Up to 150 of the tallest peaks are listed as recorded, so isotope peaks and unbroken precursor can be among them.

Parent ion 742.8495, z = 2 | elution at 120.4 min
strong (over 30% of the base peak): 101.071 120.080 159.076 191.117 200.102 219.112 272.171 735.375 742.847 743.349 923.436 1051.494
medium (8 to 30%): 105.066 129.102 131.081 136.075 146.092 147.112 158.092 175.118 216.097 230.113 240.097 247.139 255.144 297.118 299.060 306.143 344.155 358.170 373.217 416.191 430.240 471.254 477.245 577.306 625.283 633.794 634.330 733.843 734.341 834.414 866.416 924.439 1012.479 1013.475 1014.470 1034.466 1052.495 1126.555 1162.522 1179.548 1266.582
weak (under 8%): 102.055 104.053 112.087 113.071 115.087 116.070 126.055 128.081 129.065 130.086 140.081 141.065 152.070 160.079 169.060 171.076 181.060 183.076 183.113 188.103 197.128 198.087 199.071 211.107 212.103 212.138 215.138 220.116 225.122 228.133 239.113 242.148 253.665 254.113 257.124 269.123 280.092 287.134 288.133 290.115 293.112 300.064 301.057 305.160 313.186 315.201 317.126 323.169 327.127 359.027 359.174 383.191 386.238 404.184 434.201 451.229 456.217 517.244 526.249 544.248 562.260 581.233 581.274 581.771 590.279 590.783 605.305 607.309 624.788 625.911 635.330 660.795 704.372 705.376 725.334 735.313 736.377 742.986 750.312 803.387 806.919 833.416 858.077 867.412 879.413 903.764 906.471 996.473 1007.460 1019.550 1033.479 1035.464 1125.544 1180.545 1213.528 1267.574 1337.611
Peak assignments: y1 (175.118), y2 (272.171), y3 (373.217), y4 (430.240), y5 (577.306), y6 (634.330), y7 (735.375), y8 (866.416), y9 (923.436), y10 (1051.494), y10^2 (526.249), y11 (1179.548), y11^2 (590.279), y12 (1266.582), y12^2 (633.794), y13 (1337.611), b2 (219.112), b3 (306.143), b4 (434.201), b5 (562.260), b12 (1213.528), y1-NH3 (158.092), y2-NH3 (255.144), y10-H2O (1033.479), y10-NH3 (1034.466), y10-H2O^2 (517.244), y11-NH3 (1162.522), y11-H2O^2 (581.274), y12-H2O^2 (624.788), y12-NH3^2 (625.283), y13-NH3^2 (660.795), b3-H2O (288.133), b4-H2O (416.191), b5-H2O (544.248), a2 (191.117), precursor-H2O^2 (733.843), precursor^2 (742.847), int. AS-CO (131.081), int. AS-H2O (141.065), int. AS (159.076), int. SQ-CO (188.103), int. SQ-H2O (198.087), int. SQ (216.097), int. QQ (257.124), int. ASQ-H2O (269.123), int. ASQ (287.134), int. GMT (290.115), int. QGM (317.126), int. SQQ (344.155), immonium Q (101.071), immonium M (104.053), immonium R-NH3 (112.087), immonium F (120.080), int. AS M+1 (160.079), b2 M+1 (220.116), y11-H2O^2 M+1 (581.771), y11^2 M+1 (590.783), y6 M+1 (635.330), precursor-H2O^2 M+1 (734.341), y7 M+1 (736.377), precursor^2 M+1 (743.349), y8 M+1 (867.412), y9 M+1 (924.439), y10-NH3 M+1 (1035.464), y10 M+1 (1052.495), y11 M+1 (1180.545)
ID: FASQQGMTGFGTPR
Match probability: 99%
Mods: none | Calculated monoisotopic mass: 1483.6878 Da | Error: -2.3 ppm | Intensity explained: 66% | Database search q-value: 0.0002 | Protein: BMA-UNC-87, isoform b (Bma-unc-87, A0A5S6PJF5) | Species: Brugia malayi | Measured neutral mass: 1483.684 Da

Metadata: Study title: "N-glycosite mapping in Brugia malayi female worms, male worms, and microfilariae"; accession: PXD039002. Sample organism: Brugia malayi. Conditions of this sample: material: whole worms; time: adult male; treatment: PNGase F deglycosylation in 18O water; extract: total tryptic peptides (no enrichment). Proteins were digested with trypsin. MS/MS acquired on Q Exactive.